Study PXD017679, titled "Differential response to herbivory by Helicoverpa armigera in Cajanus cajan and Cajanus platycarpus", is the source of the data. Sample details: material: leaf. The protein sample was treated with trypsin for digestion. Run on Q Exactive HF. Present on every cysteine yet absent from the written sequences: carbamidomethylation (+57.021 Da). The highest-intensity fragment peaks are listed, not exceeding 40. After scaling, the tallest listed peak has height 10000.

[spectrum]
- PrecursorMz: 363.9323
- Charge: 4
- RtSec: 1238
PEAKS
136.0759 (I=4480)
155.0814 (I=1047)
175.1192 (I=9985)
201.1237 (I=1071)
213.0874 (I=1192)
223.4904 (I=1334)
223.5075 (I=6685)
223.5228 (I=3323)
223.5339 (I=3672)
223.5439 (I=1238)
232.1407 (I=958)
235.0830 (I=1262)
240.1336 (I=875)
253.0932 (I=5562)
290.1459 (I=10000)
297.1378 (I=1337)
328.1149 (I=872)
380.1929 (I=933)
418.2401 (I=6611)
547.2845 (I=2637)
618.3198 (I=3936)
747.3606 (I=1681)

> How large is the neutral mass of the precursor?
Result 1451.700 Da; calc: (m/z − 1.00728) × 4.

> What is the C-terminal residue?
R, that is, arginine.

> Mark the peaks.
m/z 175.1192: y1+ +R
m/z 290.1459: y2+ +D
m/z 418.2401: y3+ +K
m/z 547.2845: y4+ +E
m/z 618.3198: y5+ +A
m/z 747.3606: y6+ +E
m/z 253.0932: b2+ +DH
m/z 297.1378: b5++ +KPD
m/z 235.0830: b2-H2O+
m/z 213.0874: internal-PD

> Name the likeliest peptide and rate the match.
DHKPDLEAEKDR 0.99